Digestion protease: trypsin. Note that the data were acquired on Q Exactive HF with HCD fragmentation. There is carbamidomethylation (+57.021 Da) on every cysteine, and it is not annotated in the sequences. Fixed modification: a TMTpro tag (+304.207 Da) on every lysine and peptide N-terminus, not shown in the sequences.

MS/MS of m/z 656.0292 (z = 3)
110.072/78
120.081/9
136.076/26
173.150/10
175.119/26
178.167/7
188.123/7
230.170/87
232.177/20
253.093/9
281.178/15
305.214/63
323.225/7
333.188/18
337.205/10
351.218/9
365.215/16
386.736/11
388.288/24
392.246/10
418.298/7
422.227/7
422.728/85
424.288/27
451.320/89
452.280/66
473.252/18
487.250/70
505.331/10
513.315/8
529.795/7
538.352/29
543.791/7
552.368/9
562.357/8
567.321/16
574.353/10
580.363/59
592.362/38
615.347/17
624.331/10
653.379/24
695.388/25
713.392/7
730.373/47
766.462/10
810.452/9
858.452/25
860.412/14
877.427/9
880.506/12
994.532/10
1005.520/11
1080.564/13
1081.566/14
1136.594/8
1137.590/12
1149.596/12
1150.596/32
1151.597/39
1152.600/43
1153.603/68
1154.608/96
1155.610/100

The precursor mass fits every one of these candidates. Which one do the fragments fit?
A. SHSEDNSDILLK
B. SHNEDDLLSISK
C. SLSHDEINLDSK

C = SLSHDEINLDSK. Matches among the b and y ions: 3 for A, 3 for B and 12 for C.

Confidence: 0.99
Identified fragments:
imm(H) 110.072
whole tag 305.214
b4++ 365.215
b1 392.246
b5++ 422.728
y1 451.320
b6++ 487.250
b2 505.331
y2 538.352
b7++ 543.791
b3-H2O 574.353
b3 592.362
y3 653.379
y4 766.462
y5 880.506